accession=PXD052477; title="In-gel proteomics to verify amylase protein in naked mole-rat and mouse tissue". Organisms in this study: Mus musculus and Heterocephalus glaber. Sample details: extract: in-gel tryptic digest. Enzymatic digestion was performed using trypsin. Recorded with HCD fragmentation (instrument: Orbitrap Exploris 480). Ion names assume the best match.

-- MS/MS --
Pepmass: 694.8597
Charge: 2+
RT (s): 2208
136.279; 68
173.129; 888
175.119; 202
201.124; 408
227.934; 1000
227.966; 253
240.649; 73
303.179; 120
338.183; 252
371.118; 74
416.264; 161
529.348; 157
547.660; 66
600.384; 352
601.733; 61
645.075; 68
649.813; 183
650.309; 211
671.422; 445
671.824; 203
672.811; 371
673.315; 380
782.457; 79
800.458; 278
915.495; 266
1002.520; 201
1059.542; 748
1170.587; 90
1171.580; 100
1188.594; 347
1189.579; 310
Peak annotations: 175.119 = y1 +R, 303.179 = y2 +Q, 416.264 = y3 +L, 529.348 = y4 +L, 600.384 = y5 +A, 671.422 = y6 +A, 800.458 = y7 +E, 915.495 = y8 +D, 1002.520 = y9 +S, 1059.542 = y10 +G, 1188.594 = y11 +E, 201.124 = b2 +SL, 782.457 = y7-18, 1170.587 = y11-18, 1171.580 = y11-17, 173.129 = a2
Match: SLEGSDEAALLQR
Chance of being right: 0.90
Chemical formula: C57H97N17O23
Error: +7.6 ppm
Intensity explained: 58%
Cleavages seen: 11 of 12
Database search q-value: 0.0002